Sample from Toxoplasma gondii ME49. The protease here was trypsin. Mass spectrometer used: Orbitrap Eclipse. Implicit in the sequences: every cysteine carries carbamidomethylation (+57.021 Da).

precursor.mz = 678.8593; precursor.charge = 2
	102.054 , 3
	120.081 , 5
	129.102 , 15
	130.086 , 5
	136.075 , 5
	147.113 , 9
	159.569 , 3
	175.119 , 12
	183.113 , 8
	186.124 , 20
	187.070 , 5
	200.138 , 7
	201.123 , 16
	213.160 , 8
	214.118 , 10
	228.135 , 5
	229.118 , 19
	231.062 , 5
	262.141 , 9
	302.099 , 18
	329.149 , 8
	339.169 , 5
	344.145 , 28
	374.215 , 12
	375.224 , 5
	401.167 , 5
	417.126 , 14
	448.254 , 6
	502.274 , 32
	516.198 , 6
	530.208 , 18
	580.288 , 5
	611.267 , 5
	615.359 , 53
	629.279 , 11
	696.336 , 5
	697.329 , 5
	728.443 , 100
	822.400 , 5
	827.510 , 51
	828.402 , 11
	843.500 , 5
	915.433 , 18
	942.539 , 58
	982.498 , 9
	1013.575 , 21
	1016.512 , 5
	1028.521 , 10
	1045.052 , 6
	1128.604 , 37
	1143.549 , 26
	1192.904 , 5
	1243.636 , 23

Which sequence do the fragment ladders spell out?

From precursor m/z 678.8593 and charge 2+, the neutral mass comes to 1355.704 Da.

The y ions, taken from the C-terminus, build up from water plus a proton (19.018):
y1 175.119: +156.101 = R
y3 374.215: +199.096 = maybe A + Q; order not shown
y4 502.274: +128.059 = Q
y5 615.359: +113.085 = L/I
y6 728.443: +113.084 = L/I
y7 827.510: +99.067 = V
y8 942.539: +115.029 = D
y9 1013.575: +71.036 = A
y10 1128.604: +115.029 = D
y11 1243.636: +115.032 = D
Interval from the last y ion to the full peptide (MH+): 113.08 = L/I

b ladder, starting at 1.007 for a proton, read from the N-terminus:
b2 229.118: +228.111 = maybe D + L/I, or E + V, or M + P; order not shown
b3 344.145: +115.027 = D
b? 530.208: +186.063 = maybe W, or A + D, or E + G; order not shown
b? 629.279: +99.071 = V

Result: LDDADVLLQ<199.096>R, incomplete where a mass is shown. L is written for L/I.

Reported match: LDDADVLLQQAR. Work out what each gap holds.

QA weighs 199.096, for the gap of 199.096.
Whole peptide: calculated 1355.704 Da, measured 1355.704.

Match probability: 99%
Assignments:
- 175.12: y1
- 374.22: y3
- 502.27: y4
- 615.36: y5
- 728.44: y6
- 827.51: y7
- 942.54: y8
- 1013.58: y9
- 1128.60: y10
- 1243.64: y11
- 229.12: b2
- 344.15: b3
- 530.21: b5
- 629.28: b6
- 611.27: b6-H2O
- 201.12: a2
- 187.07: internal DA
- 213.16: internal VL
- 231.06: internal DD
- 302.10: internal DDA
- 401.17: internal DADV
- 417.13: internal DDAD